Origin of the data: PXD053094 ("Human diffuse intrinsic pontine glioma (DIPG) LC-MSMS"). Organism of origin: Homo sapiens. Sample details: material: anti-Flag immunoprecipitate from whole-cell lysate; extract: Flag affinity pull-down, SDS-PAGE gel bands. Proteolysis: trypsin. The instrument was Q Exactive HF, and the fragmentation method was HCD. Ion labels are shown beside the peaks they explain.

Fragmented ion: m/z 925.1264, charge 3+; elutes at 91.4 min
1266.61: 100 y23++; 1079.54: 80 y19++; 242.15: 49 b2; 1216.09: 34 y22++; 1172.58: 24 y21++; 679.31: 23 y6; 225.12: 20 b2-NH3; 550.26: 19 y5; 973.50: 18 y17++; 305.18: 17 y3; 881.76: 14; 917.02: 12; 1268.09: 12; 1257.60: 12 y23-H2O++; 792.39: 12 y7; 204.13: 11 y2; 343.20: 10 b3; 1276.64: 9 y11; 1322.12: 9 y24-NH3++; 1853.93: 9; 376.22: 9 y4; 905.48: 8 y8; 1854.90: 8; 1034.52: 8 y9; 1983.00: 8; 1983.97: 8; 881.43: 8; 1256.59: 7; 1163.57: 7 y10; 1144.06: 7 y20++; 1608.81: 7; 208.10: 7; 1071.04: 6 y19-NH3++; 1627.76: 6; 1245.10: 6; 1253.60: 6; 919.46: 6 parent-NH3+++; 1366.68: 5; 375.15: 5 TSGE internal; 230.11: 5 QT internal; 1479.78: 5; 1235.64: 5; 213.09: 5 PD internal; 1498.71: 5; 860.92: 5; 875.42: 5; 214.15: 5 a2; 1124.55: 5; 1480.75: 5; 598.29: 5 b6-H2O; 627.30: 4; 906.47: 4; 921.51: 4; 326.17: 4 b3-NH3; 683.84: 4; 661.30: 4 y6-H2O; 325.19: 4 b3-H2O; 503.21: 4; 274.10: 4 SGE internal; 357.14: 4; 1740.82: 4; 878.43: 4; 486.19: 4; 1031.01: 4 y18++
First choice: IQTSGEPDVAERVDLEELIEC[Propionamide]ATGK
Estimated confidence: 0.90
Theoretical neutral mass: 2772.3488 Da; Source protein: SHC SH2 domain-binding protein 1 (SHCBP1, Q8NEM2); Residues: 571-595; Species: Homo sapiens; Neutral mass: 2772.357 Da; Order taken from the database: I1-Q2, V9-D14, G24-K25